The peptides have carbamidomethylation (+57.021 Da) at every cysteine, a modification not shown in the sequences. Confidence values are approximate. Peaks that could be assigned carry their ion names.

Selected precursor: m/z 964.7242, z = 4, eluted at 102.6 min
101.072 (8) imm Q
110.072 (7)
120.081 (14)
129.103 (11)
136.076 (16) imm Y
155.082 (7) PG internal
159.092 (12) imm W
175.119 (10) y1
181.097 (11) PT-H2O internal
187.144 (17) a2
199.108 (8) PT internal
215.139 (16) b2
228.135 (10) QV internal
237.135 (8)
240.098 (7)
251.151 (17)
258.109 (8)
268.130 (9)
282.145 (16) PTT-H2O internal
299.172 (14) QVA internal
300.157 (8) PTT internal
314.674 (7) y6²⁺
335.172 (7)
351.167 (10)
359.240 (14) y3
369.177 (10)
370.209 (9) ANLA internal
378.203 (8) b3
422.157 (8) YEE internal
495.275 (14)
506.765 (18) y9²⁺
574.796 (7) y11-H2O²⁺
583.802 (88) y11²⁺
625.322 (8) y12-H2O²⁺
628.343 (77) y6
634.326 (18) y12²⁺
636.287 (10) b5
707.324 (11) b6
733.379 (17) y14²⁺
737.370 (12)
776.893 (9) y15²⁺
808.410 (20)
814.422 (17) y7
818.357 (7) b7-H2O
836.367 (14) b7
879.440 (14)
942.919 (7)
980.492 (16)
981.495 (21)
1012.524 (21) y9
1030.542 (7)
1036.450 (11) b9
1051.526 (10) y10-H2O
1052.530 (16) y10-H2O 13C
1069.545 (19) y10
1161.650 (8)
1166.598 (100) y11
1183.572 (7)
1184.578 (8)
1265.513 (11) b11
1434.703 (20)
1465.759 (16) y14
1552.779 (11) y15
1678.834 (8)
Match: TLYEEAEEANDLSQQVANLAISPTTPGPTWPGDALR picked at isotope +1
Assignment confidence: 90%
Modifications: none
Theoretical neutral mass: 3853.8646 Da
Bonds covered: 17 of 35
From protein: Neurochondrin (NCDN, Q9UBB6)
Position in protein: 427-462
Measured neutral mass: 3854.868 Da (M+1 peak)

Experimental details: Derived from Homo sapiens. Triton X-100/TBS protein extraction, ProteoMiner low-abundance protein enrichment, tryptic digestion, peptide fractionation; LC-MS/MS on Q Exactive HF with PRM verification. Experimental condition: material: bladder tissue; method: LC-MS/MS, Q Exactive HF. The proteins had been digested by trypsin. The fragmentation method was HCD.